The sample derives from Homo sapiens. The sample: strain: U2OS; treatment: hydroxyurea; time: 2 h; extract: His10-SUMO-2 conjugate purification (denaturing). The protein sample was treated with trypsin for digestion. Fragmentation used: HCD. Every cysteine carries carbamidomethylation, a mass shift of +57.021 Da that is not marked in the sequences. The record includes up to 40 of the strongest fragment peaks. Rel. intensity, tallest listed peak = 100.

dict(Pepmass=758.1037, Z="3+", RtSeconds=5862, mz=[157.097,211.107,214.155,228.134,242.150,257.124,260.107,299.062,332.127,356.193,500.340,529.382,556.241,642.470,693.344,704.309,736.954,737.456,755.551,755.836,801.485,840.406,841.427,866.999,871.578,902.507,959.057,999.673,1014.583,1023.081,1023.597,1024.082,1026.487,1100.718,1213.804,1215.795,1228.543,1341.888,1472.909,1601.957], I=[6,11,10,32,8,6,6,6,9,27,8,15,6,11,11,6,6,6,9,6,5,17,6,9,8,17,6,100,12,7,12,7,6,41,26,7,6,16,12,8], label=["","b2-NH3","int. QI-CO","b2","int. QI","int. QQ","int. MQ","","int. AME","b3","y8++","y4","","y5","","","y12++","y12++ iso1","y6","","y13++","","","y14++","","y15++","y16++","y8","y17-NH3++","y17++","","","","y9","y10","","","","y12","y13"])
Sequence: VQQIAMEMQLTPFLILLRK (near certain, 99%)
Modifications: none; Calculated monoisotopic mass: 2271.2847 Da; Mass error: +2.0 ppm; Share of listed intensity explained: 77%; Cleavages seen: 12 of 18; Precursor neutral mass: 2271.289 Da